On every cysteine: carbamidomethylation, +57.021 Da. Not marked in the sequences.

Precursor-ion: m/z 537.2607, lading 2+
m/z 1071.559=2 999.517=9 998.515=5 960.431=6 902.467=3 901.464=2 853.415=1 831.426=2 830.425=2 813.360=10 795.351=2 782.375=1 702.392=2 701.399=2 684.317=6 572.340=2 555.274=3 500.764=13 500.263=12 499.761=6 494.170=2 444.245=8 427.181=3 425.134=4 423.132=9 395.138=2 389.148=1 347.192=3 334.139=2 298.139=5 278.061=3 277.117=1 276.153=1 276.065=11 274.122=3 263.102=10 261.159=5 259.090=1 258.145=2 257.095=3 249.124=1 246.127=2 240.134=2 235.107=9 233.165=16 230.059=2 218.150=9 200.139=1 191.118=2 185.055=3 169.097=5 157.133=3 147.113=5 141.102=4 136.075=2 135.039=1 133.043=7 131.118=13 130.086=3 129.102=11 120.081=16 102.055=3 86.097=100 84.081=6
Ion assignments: 147.113 y1, 276.153 y2, 347.192 y3, 684.317 y6, 813.360 y7, 960.431 y8, 261.159 b2, 129.102 y1-H2O, 130.086 y1-NH3, 258.145 y2-H2O, 795.351 y7-H2O, 233.165 a2, 235.107 internal YA, 249.124 internal FE-CO, 277.117 internal FE, 84.081 immonium K-NH3, 86.097 immonium L/I, 102.055 immonium E, 120.081 immonium F, 136.075 immonium Y
Matches: {"IFESSYAEK": "firm"}
Modifications: none
Formula: C49H72N10O17
Error: -0.8 ppm
Intensity explained: 52%
Cleavages seen: 6 of 8
Protein match: Uncharacterized protein (GL50803_0017249, A8BAF5)
Measured neutral mass: 1072.507 Da

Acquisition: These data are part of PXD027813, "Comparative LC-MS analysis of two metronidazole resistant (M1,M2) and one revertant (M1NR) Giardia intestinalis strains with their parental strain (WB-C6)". Source organism: Giardia lamblia ATCC 50803. Recorded for this sample: material: trophozoite cells; medium: TYI-S-33; strain: WB-C6; genotype: parental, metronidazole sensitive. The protease used was trypsin. Instrument and fragmentation method: Q Exactive Plus, HCD.